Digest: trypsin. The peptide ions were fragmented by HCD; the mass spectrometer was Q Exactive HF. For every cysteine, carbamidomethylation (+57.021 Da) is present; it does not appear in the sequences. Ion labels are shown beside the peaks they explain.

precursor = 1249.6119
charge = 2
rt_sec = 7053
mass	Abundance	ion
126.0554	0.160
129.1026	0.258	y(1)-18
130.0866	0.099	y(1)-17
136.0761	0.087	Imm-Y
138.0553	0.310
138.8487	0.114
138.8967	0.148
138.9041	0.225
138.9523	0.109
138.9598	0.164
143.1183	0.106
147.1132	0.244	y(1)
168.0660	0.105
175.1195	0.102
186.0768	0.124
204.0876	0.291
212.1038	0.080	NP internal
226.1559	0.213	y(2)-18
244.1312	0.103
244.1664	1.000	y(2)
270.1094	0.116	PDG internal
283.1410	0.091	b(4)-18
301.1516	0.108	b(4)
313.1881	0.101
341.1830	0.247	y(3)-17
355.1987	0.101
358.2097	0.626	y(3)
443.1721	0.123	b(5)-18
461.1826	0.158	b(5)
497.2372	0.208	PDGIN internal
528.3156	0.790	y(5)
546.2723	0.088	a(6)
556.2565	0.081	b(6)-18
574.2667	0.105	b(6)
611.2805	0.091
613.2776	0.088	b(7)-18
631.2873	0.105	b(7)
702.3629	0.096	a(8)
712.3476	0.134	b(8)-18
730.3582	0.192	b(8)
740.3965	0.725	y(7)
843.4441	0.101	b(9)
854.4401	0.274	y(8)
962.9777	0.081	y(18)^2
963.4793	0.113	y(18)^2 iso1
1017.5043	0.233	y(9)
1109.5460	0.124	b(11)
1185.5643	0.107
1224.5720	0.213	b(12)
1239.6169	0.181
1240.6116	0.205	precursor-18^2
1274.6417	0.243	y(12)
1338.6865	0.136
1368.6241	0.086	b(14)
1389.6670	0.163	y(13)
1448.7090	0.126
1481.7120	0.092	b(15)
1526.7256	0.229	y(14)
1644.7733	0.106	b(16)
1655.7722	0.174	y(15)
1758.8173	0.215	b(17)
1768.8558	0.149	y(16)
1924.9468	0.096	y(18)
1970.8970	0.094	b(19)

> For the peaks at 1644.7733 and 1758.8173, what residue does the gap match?
The step is 114.0440; asparagine (N) has residue mass 114.0429 and matches it.

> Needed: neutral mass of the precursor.
Take the m/z, subtract 1.00728, multiply what remains by 2, and you get 2497.209 Da.

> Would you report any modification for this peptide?
Modifications to report: none.

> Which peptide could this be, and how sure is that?
AGATCIGVIEHDGSIYNPDGINPK
Chance of being right: 0.99
Could also be: none close

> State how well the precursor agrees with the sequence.
Taking 1249.6026 as the calculated m/z, the error equals +7.4 ppm.

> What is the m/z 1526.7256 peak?
That's y(14) at m/z 1526.7256, in other words the last 14 residues (HDGSIYNPDGINPK), charge 1+.